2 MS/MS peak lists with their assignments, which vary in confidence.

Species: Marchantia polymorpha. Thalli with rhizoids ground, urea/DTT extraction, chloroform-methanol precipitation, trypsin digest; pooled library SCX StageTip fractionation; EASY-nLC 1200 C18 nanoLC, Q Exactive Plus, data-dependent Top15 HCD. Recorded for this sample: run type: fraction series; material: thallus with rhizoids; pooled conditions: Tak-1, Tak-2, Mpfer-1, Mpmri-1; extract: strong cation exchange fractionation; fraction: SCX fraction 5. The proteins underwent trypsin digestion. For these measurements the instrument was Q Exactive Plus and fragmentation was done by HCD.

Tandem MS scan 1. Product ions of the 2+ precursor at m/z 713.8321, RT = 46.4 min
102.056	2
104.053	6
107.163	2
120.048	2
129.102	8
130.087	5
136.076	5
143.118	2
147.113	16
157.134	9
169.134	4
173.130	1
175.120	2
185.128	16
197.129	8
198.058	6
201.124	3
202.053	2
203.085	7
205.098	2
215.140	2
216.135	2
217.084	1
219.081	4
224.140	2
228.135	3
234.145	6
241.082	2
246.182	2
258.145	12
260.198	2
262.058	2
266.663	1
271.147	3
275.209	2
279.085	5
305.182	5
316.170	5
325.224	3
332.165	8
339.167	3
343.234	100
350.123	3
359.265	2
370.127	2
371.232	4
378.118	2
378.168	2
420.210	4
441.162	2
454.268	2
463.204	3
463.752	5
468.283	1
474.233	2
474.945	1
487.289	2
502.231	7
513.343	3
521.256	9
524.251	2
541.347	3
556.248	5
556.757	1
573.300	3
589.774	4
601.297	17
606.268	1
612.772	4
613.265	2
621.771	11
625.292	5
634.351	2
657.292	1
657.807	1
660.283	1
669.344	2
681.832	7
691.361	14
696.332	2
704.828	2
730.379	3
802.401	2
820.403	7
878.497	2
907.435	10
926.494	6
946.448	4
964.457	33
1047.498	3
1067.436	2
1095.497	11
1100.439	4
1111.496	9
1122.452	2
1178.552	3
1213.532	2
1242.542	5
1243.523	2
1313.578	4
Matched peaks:
m/z 102.056: Imm-E
m/z 104.053: Imm-M
m/z 129.102: y1-H2O
m/z 130.087: y1-NH3
m/z 147.113: y1
m/z 157.134: a2
m/z 185.128: b2
m/z 216.135: y2-H2O
m/z 234.145: y2
m/z 305.182: y3
m/z 316.170: b3
m/z 350.123: internal AMM(ox)
m/z 420.210: y4
m/z 463.204: b4
m/z 521.256: y5
m/z 524.251: y11-CH4SO^2+
m/z 556.248: y11^2+
m/z 589.774: y12-CH4SO^2+
m/z 612.772: y12-H2O^2+
m/z 621.771: y12^2+
m/z 625.292: y13-CH4SO^2+
m/z 657.292: y13^2+
m/z 681.832: p-CH4SO^2+
m/z 691.361: y7
m/z 704.828: p-H2O^2+
m/z 802.401: y8-H2O
m/z 820.403: y8
m/z 907.435: y9
m/z 946.448: y10-H2O
m/z 964.457: y10
m/z 1047.498: y11-CH4SO
m/z 1111.496: y11
m/z 1242.542: y12
m/z 1313.578: y13
Plausible peptides:
1. IAMM(ox)GSEGLTDASK	0.80
2. IAM(ox)MGSEGLTDASK	0.20
Species: Marchantia polymorpha

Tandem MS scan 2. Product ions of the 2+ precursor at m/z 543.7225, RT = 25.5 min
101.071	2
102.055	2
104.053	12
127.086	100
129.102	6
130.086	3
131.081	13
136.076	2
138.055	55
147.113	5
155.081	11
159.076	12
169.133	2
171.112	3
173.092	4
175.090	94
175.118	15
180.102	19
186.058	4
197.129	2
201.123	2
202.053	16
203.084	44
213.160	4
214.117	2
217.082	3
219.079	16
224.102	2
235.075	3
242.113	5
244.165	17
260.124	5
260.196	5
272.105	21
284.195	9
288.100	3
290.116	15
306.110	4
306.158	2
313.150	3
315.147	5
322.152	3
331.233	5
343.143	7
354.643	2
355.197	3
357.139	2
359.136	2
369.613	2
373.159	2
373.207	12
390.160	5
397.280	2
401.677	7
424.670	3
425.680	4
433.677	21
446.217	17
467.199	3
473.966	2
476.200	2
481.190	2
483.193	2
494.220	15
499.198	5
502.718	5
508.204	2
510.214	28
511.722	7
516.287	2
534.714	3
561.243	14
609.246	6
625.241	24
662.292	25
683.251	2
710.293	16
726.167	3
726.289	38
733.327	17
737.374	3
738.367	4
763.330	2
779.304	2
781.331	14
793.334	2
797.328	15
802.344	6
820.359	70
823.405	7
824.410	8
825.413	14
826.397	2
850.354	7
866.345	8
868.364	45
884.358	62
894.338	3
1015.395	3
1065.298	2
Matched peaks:
m/z 104.053: Imm-M
m/z 175.090: a2
m/z 175.118: y1
m/z 203.084: b2
m/z 242.113: internal SAT-H2O
m/z 260.124: internal SAT
m/z 272.105: b3-H2O
m/z 290.116: b3
m/z 306.158: y2
m/z 343.143: b4-H2O
m/z 354.643: y6-H2O^2+
m/z 390.160: y7-H2O^2+
m/z 433.677: y8-H2O^2+
m/z 446.217: y4-CH4SO
m/z 476.200: y9-CH4SO^2+
m/z 499.198: y9-H2O^2+
m/z 508.204: y9^2+
m/z 510.214: y4
m/z 511.722: p-CH4SO^2+
m/z 534.714: p-H2O^2+
m/z 561.243: y5-CH4SO
m/z 625.241: y5
m/z 662.292: y6-CH4SO
m/z 726.289: y6
m/z 733.327: y7-CH4SO
m/z 797.328: y7
m/z 820.359: y8-CH4SO
m/z 866.345: y8-H2O
m/z 884.358: y8
m/z 1015.395: y9
Plausible peptides:
1. AMSATDGM(ox)MR	0.55
2. AMSATDGMM(ox)R	0.40
Species: Marchantia polymorpha